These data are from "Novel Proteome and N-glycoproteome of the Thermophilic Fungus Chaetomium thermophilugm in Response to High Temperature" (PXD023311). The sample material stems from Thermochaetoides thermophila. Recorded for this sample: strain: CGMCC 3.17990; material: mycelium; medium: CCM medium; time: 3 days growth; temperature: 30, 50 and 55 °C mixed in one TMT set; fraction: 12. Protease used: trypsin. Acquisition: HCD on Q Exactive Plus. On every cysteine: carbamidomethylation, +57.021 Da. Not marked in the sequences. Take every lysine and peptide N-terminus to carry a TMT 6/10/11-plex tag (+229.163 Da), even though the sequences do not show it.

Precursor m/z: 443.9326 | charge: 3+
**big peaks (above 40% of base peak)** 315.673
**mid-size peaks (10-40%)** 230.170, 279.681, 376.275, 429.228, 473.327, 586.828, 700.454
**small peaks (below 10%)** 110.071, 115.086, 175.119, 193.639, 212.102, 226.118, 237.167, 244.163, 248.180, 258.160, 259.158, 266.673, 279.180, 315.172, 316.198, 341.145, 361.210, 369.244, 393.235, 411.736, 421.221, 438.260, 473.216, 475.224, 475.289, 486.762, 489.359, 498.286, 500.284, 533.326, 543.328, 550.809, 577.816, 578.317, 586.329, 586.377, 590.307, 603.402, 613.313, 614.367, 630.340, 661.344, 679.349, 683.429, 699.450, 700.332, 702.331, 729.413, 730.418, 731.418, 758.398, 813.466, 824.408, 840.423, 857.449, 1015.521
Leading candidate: REDPNIK (0.99)
Elemental formula: C52[13C]8H102N14[15N]2O17
Calculated monoisotopic mass: 1328.7818 Da
Mass error: -4.4 ppm
Explained intensity: 53%
Cleavages seen: 6 of 6
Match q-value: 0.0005
From protein: Carnitine O-acetyltransferase, mitochondrial (CTHT_0034140, G0S646)
Location: 88-94
Taxon: Chaetomium thermophilum
Order taken from the database: none
Labelled peaks: 376.28 y1, 489.36 y2, 603.40 y3, 700.45 y4, 193.64 b1++, 258.16 b2++, 630.34 b3, 315.67 b3++, 421.22 b5++, 586.38 y3-NH3, 683.43 y4-NH3, 498.29 b2-NH3, 613.31 b3-NH3, 824.41 b5-NH3, 438.26 p-NH3+++, 212.10 internal PN, 230.17 whole tag